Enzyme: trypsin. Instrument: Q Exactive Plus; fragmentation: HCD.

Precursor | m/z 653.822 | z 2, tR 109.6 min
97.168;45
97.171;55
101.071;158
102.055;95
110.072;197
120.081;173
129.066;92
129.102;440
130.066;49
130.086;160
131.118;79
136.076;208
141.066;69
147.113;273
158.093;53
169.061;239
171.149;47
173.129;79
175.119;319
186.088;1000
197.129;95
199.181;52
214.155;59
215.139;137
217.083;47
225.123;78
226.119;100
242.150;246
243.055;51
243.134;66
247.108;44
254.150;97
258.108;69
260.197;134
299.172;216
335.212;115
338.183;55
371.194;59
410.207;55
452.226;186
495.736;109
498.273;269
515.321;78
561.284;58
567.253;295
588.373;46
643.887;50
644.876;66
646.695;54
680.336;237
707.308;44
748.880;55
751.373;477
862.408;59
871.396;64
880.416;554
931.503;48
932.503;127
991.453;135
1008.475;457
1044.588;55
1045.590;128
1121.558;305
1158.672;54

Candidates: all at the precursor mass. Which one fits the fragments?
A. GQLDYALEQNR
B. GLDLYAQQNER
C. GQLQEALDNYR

Option C. b and y ions matched: 6 for A, 1 for B and 12 for C.

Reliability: 99%
Assignments: 101.071 [imm(Q)]; 102.055 [imm(E)]; 136.076 [imm(Y)]; 158.093 [a2]; 169.061 [b2-NH3]; 175.119 [y1]; 186.088 [b2]; 214.155 [internal QL-CO]; 242.150 [internal QL]; 258.108 [internal QE]; 299.172 [b3]; 338.183 [y2]; 371.194 [internal LQE]; 410.207 [b4-NH3]; 452.226 [y3]; 495.736 [y8-H2O++]; 561.284 [y9++]; 567.253 [y4]; 680.336 [y5]; 751.373 [y6]; 862.408 [y7-H2O]; 880.416 [y7]; 991.453 [y8-NH3]; 1008.475 [y8]; 1121.558 [y9]